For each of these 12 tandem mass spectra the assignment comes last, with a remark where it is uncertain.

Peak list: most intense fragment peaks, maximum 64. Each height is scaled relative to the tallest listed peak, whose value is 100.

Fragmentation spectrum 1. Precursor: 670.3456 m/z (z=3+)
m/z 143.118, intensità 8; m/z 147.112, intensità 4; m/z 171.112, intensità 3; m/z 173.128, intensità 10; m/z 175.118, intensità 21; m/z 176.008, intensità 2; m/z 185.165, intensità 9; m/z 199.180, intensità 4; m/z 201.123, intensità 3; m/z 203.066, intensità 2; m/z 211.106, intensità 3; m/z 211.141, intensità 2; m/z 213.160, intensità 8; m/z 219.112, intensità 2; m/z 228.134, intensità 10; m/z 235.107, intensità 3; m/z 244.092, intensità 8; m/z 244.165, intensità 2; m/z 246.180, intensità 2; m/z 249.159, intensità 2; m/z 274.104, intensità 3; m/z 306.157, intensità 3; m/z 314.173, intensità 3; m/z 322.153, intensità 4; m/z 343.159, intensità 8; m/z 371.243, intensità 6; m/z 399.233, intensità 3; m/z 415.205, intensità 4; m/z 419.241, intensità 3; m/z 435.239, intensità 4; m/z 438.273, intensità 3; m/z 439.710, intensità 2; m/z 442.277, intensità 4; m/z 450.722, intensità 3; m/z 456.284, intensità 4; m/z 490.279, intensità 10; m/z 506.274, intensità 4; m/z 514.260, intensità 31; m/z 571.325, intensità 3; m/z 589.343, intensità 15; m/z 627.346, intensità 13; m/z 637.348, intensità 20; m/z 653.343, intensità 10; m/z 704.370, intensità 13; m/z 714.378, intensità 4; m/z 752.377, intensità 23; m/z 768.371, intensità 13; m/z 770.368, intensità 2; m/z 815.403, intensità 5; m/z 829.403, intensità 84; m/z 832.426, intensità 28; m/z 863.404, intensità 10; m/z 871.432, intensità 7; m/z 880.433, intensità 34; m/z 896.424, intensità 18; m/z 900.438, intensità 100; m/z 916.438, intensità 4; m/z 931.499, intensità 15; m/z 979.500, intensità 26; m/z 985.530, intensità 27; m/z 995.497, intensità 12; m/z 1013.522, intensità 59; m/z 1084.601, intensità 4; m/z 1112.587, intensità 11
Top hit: RLEDLSDAIVQDFALM[+15.9949]R via the M+1 peak, probability 0.99
Share of listed intensity explained: 75%
Fragment ions:
ion	m/z
internal-LS-CO	173.128
y1	175.118
internal-IV-CO	185.165
internal-LS	201.123
internal-SD	203.066
internal-IV	213.160
internal-FA	219.112
internal-VQ	228.134
internal-QD	244.092
internal-SDA	274.104
b5^2	314.173
y2	322.153
internal-VQD	343.159
a3	371.243
b3	399.233
b7^2	415.205
y3	435.239
y7-H2O^2	439.710
y4-CH4SO	442.277
b8^2	450.722
y4	506.274
b4	514.260
y5-CH4SO	589.343
b5	627.346
y5	653.343
y6-CH4SO	704.370
b6	714.378
y6	768.371
b7	829.403
y7-CH4SO	832.426
y7	896.424
b8	900.438
y8-CH4SO	931.499
a9	985.530
y8	995.497
b9	1013.522
a10	1084.601
b10	1112.587

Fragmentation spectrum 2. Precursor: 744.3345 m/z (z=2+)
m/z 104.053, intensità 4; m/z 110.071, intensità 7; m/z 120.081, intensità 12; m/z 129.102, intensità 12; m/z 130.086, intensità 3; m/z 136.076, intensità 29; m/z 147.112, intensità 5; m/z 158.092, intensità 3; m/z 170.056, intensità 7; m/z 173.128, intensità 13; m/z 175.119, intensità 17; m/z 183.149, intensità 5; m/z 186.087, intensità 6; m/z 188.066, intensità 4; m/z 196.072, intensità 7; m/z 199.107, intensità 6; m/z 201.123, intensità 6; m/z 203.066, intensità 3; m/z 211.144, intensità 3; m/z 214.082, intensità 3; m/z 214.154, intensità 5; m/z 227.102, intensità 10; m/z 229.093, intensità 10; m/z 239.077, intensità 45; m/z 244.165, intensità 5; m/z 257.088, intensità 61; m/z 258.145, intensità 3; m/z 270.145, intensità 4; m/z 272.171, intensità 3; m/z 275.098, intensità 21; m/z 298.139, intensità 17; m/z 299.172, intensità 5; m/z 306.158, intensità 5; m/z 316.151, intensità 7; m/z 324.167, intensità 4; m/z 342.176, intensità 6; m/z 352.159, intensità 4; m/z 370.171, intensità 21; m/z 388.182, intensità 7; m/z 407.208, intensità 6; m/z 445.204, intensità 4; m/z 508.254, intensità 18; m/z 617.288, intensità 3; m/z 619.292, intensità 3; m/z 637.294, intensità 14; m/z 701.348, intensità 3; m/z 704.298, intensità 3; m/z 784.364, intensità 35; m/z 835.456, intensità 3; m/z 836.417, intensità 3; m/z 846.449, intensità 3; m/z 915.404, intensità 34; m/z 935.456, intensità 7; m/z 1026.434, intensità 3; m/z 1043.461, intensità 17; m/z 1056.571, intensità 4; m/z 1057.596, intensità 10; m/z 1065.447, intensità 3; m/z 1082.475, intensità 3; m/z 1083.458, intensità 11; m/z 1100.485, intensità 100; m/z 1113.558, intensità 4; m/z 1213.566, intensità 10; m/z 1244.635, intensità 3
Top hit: [+43.0058]-GSSIGQMFETTMR, probability 0.90
Mass error: -0.0 ppm
Share of listed intensity explained: 65%
Fragment ions:
ion	m/z
immonium M	104.053
immonium F	120.081
y1-NH3	158.092
b2-H2O	170.056
internal-SI-CO	173.128
y1	175.119
internal-GQ	186.087
b2	188.066
internal-SI	201.123
b3-H2O	257.088
internal-SIG	258.145
b3	275.098
internal-IGQ	299.172
y2	306.158
b4-H2O	370.171
b4	388.182
y3	407.208
b5	445.204
y4	508.254
y5-H2O	619.292
y5	637.294
b7	704.298
y6	784.364
y7	915.404
y8-NH3	1026.434
y8	1043.461
y9-H2O	1082.475
y9-NH3	1083.458
y9	1100.485
y10	1213.566

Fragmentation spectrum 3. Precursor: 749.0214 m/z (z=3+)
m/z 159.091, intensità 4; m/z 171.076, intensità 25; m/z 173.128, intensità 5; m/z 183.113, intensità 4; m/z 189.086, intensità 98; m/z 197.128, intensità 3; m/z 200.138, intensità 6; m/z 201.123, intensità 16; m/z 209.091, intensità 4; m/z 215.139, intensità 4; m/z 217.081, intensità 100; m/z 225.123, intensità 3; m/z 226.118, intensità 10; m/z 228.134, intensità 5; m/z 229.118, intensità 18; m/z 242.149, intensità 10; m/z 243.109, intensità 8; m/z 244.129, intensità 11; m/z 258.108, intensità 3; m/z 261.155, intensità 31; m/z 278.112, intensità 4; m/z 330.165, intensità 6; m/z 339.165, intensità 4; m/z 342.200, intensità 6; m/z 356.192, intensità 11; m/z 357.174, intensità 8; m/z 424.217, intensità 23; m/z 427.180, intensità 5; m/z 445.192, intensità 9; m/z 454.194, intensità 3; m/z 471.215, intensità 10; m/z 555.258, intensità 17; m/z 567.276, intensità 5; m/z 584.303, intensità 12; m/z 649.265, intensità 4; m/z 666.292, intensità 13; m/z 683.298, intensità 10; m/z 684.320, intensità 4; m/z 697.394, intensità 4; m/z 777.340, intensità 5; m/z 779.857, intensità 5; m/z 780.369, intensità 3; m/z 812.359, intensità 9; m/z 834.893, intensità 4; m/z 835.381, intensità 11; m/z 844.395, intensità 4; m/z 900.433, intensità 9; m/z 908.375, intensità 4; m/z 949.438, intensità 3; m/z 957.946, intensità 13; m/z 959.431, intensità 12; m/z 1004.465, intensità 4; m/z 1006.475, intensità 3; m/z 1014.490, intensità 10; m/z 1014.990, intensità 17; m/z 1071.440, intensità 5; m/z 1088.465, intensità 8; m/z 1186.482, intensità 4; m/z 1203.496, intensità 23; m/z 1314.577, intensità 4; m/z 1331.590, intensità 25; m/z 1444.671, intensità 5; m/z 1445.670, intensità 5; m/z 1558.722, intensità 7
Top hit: SEIDLQNIKDEFEQMYNK via the M+1 peak, probability 0.99
Share of listed intensity explained: 81%
Fragment ions:
ion	m/z
a2	189.086
internal-NI-CO	200.138
internal-ID-CO	201.123
b2	217.081
internal-NI	228.134
internal-ID	229.118
internal-LQ	242.149
internal-QN	243.109
y2-NH3	244.129
internal-EQ	258.108
y2	261.155
internal-YN	278.112
b3	330.165
internal-IDL	342.200
internal-LQN	356.192
internal-DLQ	357.174
y3	424.217
b4-H2O	427.180
b4	445.192
y7-H2O^2	471.215
y4	555.258
y10^2	666.292
y12^2	779.857
y6	812.359
y13-H2O^2	834.893
y13-NH3^2	835.381
y14^2	900.433
y15-NH3^2	949.438
y15^2	957.946
y7	959.431
y16^2	1014.490
y16^2 13C	1014.990
y8-NH3	1071.440
y8	1088.465
y9	1203.496
y10	1331.590
y11	1444.671
y11 13C	1445.670
y12	1558.722

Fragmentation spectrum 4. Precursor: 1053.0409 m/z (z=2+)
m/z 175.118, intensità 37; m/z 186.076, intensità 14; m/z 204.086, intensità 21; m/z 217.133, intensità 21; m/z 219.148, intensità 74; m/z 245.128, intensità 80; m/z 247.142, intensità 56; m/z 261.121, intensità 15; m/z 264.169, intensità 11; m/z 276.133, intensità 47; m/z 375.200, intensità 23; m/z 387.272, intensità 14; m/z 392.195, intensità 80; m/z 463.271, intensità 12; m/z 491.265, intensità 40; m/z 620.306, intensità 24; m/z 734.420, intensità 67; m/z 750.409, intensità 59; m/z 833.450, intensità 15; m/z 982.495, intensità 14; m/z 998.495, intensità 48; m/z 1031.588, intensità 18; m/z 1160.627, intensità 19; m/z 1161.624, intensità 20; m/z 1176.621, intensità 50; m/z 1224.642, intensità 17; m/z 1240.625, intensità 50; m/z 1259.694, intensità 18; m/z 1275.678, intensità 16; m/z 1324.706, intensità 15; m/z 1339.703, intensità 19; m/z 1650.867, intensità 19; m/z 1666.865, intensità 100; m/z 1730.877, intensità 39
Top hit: VFQPFFVELTM[+31.9898]PYSVIR, probability 0.90
Mass error: -1.5 ppm
Share of listed intensity explained: 49%
Protein's organism: Bos taurus
Fragment ions:
ion	m/z
y1	175.118
a2	219.148
b2	247.142
b3	375.200
y3	387.272
internal-PFF	392.195
internal-PFFV	491.265
internal-PFFVE	620.306
y6	734.420
y8	998.495
y10	1240.625
y11	1339.703
y14	1730.877

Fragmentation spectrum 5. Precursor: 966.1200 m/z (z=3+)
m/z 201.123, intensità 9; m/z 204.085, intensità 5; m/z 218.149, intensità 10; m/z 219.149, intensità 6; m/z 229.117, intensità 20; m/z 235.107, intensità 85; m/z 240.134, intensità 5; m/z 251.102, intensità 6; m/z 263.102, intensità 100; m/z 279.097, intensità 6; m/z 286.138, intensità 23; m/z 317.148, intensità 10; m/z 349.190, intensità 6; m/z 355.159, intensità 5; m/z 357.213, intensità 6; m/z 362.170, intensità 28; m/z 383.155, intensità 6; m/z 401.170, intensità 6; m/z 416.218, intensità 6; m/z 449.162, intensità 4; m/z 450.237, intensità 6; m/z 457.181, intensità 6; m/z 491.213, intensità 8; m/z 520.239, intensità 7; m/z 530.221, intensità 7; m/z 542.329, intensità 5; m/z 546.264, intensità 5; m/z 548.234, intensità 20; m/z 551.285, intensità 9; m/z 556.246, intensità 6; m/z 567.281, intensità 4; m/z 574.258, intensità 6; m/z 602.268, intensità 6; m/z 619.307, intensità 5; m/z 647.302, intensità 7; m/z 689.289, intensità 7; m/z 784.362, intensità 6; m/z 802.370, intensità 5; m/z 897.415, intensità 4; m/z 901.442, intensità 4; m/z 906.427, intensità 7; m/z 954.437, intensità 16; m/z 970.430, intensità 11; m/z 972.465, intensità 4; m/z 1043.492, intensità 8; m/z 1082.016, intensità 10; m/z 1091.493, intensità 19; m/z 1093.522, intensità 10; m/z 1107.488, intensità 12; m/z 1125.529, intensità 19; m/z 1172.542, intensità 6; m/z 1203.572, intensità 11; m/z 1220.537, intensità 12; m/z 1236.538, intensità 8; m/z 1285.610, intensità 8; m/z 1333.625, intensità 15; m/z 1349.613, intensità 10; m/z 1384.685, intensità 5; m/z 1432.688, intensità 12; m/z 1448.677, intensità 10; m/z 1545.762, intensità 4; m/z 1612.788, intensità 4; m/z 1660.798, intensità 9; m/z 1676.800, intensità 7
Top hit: no reliable match

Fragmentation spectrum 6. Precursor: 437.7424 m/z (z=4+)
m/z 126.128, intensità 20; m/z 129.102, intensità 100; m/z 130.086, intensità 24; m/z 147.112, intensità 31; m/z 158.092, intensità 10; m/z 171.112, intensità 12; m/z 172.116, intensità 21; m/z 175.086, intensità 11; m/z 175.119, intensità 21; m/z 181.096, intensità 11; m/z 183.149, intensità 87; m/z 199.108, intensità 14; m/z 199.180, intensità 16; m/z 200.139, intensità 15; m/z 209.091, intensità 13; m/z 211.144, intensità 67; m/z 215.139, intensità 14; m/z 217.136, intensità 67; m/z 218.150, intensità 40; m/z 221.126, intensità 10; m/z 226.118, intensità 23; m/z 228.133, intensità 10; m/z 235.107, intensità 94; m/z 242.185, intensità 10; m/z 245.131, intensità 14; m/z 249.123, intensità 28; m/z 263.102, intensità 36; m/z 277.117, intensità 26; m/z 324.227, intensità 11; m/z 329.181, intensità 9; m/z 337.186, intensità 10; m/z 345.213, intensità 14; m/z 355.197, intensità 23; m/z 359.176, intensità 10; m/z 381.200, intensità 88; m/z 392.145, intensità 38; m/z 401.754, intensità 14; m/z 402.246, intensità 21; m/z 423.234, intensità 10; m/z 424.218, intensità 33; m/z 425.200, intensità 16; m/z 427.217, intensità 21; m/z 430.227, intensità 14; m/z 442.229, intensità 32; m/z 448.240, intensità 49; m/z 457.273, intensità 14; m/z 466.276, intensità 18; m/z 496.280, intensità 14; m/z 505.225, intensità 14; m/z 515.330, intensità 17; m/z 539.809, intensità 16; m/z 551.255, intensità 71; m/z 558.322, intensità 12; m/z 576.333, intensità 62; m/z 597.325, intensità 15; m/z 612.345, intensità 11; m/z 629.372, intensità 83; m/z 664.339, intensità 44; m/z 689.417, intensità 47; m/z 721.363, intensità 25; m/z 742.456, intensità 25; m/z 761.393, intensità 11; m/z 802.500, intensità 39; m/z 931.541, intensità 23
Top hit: N[+0.9840]KPTLDFELIKTEAK, probability 0.75
Fragment ions:
ion	m/z
y1-H2O	129.102
y1-NH3	130.086
y1	147.112
y2-H2O	200.139
y2	218.150
b2-H2O	226.118
y3-H2O	329.181
y6^2	345.213
internal-DFE	392.145
y7^2	401.754
b4-H2O	424.218
b4-NH3	425.200
internal-PTLD	427.217
y4-H2O	430.227
b4	442.229
y4	448.240
y8-H2O^2	457.273
y8^2	466.276
internal-LDFE	505.225
y9^2	539.809
y5-H2O	558.322
y5	576.333
y10^2	597.325
y6	689.417
y7	802.500
y8	931.541

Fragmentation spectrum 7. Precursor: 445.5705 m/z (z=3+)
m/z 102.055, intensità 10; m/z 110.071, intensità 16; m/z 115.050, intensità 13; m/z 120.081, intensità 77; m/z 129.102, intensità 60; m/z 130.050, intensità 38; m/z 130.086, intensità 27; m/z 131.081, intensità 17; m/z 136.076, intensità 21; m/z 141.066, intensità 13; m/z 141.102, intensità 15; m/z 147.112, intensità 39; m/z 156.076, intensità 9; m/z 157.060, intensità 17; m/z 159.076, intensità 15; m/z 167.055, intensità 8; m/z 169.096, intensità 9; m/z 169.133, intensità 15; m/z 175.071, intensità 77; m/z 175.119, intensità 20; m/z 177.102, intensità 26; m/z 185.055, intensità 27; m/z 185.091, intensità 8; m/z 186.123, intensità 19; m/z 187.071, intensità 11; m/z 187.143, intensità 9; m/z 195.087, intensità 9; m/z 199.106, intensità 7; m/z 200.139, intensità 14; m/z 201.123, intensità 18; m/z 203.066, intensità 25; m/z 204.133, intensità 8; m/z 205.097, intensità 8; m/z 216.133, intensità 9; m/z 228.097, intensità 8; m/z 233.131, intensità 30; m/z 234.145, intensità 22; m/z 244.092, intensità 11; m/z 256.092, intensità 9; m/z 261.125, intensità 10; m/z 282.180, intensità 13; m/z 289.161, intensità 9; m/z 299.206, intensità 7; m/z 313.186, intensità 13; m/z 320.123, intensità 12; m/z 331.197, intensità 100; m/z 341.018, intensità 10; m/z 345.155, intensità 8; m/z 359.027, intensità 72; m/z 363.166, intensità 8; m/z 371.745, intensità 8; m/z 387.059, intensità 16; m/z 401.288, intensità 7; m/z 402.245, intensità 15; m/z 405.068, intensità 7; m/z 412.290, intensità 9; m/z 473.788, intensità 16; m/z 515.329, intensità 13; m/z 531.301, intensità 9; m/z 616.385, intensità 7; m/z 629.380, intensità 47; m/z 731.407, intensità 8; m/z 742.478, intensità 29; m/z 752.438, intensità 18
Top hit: DSADGFLK[+57.0215]IPSK, probability 0.70
Fragment ions:
ion	m/z
immonium F	120.081
y1-H2O	129.102
y1-NH3	130.086
y1	147.112
a2	175.071
b2-H2O	185.055
b2	203.066
y2-H2O	216.133
y2	234.145
internal-ADG	244.092
b3-H2O	256.092
y3-H2O	313.186
internal-DGF	320.123
y3	331.197
y6^2	371.745
internal-LK[+57.0215]I	412.290
y8^2	473.788
y9^2	531.301
y6	742.478

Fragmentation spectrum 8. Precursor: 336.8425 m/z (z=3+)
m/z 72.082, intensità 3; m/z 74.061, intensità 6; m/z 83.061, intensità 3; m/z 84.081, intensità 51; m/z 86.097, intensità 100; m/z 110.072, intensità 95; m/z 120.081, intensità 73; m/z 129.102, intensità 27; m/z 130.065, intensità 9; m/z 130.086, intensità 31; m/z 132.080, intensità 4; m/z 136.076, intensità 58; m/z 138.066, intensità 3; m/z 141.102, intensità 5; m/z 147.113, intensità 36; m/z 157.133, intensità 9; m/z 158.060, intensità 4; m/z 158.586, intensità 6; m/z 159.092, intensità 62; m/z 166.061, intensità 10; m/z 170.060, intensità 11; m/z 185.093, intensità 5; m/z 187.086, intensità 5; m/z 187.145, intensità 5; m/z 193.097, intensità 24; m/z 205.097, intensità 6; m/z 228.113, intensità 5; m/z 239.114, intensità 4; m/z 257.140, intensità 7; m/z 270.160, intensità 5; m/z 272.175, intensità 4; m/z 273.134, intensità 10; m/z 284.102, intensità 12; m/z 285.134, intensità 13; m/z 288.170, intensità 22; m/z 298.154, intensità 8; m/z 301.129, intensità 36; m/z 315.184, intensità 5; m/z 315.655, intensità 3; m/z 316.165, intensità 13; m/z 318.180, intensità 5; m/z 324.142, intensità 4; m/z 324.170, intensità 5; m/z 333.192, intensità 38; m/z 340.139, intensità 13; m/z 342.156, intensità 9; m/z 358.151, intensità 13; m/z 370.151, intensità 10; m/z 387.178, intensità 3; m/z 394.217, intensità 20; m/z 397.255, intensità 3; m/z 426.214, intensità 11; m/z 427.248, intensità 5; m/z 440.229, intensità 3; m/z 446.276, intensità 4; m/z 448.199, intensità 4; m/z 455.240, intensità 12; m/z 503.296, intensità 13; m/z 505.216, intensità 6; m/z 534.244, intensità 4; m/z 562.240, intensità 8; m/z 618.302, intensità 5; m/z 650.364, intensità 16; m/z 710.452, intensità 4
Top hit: GYHFGLWK via the M+1 peak, probability 0.99
Share of listed intensity explained: 81%
Protein's organism: Aedes aegypti
Fragment ions:
ion	m/z
y1^2	74.061
immonium K-NH3	84.081
immonium L/I	86.097
immonium H	110.072
immonium F	120.081
y1-H2O	129.102
y1-NH3	130.086
immonium Y	136.076
y1	147.113
y2-NH3^2	158.586
immonium W	159.092
a2	193.097
internal-FG	205.097
internal-HF-CO	257.140
internal-YH-CO	273.134
internal-HF	285.134
internal-YH	301.129
y2-H2O	315.184
y2-NH3	316.165
internal-FGL	318.180
y2	333.192
b3-H2O	340.139
internal-HFG	342.156
b3	358.151
y6^2	394.217
y3	446.276
internal-YHF	448.199
internal-HFGL	455.240
y4	503.296
b4	505.216
a5	534.244
b5	562.240
y5	650.364

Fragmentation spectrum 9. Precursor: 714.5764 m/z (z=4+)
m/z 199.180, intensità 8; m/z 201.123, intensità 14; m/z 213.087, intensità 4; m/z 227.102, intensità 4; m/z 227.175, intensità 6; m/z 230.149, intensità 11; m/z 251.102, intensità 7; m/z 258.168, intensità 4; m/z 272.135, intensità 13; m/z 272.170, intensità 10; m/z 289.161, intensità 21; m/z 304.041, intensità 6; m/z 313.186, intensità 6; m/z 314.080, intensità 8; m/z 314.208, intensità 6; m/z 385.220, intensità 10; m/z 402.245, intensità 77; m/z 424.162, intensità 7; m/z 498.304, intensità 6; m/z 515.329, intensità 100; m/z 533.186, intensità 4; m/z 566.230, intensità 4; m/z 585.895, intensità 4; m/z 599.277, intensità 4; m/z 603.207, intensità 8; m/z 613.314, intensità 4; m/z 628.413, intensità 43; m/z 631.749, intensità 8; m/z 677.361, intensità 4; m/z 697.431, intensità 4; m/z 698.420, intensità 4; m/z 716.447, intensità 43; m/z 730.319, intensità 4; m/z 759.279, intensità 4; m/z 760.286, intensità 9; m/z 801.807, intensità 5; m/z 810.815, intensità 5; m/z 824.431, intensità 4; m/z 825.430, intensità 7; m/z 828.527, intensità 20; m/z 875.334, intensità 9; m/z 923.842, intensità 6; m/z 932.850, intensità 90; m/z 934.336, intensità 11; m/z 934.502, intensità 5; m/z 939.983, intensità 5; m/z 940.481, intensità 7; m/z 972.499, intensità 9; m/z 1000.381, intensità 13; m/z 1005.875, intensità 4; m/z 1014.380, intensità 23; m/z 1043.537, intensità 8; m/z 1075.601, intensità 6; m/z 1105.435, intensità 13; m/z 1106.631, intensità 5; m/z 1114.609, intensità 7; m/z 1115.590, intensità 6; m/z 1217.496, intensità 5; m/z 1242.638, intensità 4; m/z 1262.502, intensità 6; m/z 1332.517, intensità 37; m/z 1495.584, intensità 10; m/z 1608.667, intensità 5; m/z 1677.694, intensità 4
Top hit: C[+39.9949]C[+57.0215]TKPESERMPC[+57.0215]TEDYLSLILNR, probability 0.90
Mass error: +0.2 ppm
Share of listed intensity explained: 69%
Protein's organism: Bos taurus
Fragment ions:
ion	m/z
internal-LI-CO	199.180
internal-LS	201.123
internal-PE	227.102
internal-LI	227.175
internal-TK	230.149
y4^2	258.168
y2-NH3	272.135
y2	289.161
b2	304.041
internal-LSL	314.208
y3-NH3	385.220
y3	402.245
y4-NH3	498.304
y4	515.329
b4	533.186
b9^2	566.230
internal-PESER	599.277
internal-PC[+57.0215]TED	603.207
y5	628.413
b10^2	631.749
y6-H2O	697.431
y6-NH3	698.420
internal-PESERM	730.319
b6	759.279
b12^2	760.286
b13-H2O^2	801.807
b13^2	810.815
y7	828.527
b14^2	875.334
b15-H2O^2	923.842
b15^2	932.850
b16-NH3^2	1005.875
b16^2	1014.380
b18-H2O^2	1105.435
b10	1262.502

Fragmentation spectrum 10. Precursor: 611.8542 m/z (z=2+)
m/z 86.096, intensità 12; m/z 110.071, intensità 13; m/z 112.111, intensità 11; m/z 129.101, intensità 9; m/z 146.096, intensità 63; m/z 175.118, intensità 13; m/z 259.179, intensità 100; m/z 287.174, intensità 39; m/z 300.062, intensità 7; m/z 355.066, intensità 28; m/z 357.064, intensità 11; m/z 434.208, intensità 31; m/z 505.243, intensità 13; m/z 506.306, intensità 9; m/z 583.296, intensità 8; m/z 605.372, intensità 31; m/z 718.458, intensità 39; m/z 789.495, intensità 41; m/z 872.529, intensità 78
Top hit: [+26.0157]-LFM[+15.9949]ALVAFLR, probability 0.90
Mass error: -0.4 ppm
Share of listed intensity explained: 75%
Fragment ions:
ion	m/z
immonium L/I	86.096
a1	112.111
y1	175.118
a2	259.179
b2	287.174
b3	434.208
b4	505.243
y4	506.306
y5	605.372
y6	718.458
y7	789.495
y8-CH4SO	872.529

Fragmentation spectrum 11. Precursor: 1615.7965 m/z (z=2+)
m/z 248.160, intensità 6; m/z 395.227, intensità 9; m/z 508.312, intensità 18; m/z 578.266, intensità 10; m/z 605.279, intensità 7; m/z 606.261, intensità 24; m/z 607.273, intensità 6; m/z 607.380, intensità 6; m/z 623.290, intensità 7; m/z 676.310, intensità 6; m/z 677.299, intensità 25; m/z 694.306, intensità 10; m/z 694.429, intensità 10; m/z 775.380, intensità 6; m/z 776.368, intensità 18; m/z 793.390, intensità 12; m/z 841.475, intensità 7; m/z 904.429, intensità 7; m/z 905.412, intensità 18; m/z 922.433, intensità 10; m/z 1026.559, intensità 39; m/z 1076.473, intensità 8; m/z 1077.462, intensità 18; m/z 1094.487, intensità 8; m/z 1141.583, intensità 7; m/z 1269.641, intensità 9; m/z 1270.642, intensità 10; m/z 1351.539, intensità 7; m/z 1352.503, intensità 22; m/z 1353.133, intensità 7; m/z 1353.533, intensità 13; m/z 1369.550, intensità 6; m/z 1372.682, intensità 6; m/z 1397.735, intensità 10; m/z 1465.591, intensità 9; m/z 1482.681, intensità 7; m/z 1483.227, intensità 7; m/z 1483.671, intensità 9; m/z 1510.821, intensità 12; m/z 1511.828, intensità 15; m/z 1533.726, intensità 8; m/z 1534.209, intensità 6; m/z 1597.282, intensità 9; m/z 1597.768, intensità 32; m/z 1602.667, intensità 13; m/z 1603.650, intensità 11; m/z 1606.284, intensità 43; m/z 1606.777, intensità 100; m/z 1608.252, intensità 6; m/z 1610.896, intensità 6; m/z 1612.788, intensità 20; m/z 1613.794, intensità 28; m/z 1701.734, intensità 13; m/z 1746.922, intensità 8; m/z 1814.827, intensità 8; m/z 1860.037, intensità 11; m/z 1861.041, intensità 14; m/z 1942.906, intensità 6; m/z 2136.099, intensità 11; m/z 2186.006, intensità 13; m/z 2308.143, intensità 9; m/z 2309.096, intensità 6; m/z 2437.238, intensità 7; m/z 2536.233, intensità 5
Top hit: QQTQHAVEGDC[+57.0215]DIHVLKQDGQFSVLFTK via the M+2 peak, probability 0.99
Share of listed intensity explained: 70%
Protein's organism: Bos taurus
Fragment ions:
ion	m/z
y2	248.160
y3	395.227
y4	508.312
b5-H2O	605.279
b5-NH3	606.261
y5	607.380
b5	623.290
b6-H2O	676.310
b6-NH3	677.299
b7-H2O	775.380
b7-NH3	776.368
b7	793.390
y7	841.475
b8-H2O	904.429
b8-NH3	905.412
b8	922.433
y9	1026.559
b10-H2O	1076.473
b10-NH3	1077.462
b10	1094.487
y10	1141.583
y11	1269.641
y11 13C	1270.642
b12-H2O	1351.539
b12-NH3	1352.503
b12	1369.550
y12	1397.735
b13-NH3	1465.591
b26-NH3^2	1482.681
y13	1510.821
y13 13C	1511.828
b14-NH3	1602.667
precursor-NH3^2	1606.284
precursor-NH3^2 13C	1606.777
b15-NH3	1701.734
b16-NH3	1814.827
y16	1860.037
y16 13C	1861.041
b17-NH3	1942.906
b19-NH3	2186.006

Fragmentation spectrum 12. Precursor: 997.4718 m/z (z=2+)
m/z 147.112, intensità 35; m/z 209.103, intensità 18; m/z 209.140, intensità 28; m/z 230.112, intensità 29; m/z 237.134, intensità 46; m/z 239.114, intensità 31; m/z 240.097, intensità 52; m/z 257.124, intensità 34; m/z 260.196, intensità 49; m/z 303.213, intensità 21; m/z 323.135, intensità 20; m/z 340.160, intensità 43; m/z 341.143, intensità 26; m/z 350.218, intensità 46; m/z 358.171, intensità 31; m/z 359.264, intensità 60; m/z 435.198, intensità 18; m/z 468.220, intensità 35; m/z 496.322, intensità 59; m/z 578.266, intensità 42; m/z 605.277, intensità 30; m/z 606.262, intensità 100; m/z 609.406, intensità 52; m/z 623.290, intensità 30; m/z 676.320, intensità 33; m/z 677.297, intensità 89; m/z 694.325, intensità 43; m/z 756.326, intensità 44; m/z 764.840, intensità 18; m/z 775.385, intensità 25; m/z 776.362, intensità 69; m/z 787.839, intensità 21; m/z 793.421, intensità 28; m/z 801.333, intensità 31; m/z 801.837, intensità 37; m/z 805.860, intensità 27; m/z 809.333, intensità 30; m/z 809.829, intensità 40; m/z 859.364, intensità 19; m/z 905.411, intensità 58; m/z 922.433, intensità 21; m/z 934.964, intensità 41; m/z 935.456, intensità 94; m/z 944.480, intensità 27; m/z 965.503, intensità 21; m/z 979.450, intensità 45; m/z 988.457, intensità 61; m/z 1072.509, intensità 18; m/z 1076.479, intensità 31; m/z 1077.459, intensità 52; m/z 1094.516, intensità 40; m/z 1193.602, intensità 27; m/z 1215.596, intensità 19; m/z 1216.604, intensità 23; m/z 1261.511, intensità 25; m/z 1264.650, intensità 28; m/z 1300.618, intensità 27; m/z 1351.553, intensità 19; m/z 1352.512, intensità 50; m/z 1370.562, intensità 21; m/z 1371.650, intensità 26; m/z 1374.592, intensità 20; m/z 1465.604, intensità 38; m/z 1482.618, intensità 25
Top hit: not identified

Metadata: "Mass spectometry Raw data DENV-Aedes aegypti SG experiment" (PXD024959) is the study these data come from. Species in the dataset: Aedes aegypti and Dengue virus. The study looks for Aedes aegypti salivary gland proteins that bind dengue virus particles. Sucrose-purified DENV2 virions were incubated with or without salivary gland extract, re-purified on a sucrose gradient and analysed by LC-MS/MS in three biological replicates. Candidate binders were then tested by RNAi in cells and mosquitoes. Proteins were cut into peptides with trypsin.